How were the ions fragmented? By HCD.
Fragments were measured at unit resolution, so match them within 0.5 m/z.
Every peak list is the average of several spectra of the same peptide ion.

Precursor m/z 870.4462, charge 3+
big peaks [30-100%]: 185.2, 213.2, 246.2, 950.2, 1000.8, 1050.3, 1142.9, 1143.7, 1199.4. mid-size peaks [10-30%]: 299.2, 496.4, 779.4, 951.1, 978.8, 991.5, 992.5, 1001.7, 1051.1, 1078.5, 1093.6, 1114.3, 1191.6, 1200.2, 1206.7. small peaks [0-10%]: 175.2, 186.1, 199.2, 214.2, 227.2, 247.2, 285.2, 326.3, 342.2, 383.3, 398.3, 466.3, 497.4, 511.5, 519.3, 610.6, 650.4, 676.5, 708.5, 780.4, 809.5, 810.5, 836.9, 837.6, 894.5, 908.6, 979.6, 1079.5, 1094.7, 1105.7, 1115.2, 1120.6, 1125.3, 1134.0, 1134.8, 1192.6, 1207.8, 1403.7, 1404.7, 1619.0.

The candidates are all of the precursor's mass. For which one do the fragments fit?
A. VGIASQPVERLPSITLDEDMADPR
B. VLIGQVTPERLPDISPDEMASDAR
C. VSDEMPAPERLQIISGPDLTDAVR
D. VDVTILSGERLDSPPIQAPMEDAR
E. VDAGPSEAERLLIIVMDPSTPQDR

It is B, VLIGQVTPERLPDISPDEMASDAR.

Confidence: 99%
Identified fragments: {"y1": 175.2, "y2": 246.2, "y5": 519.3, "y6": 650.4, "y7": 779.4, "y8": 894.5, "y9": 991.5, "y9++": 496.4, "y10": 1078.5, "y11": 1191.6, "y13": 1403.7, "y15++": 836.9, "y17++": 950.2, "y18++": 1000.8, "y19++": 1050.3, "y20++": 1114.3, "y21++": 1142.9, "y22++": 1199.4, "b2": 213.2, "b3": 326.3, "b4": 383.3, "b5": 511.5, "b10": 1093.6, "b11": 1206.7, "b15": 1619.0, "b21++": 1125.3, "a2": 185.2, "y7 isotope": 780.4, "y9 isotope": 992.5, "y10 isotope": 1079.5, "b10 isotope": 1094.7, "y11 isotope": 1192.6, "b11 isotope": 1207.8, "y13 isotope": 1404.7}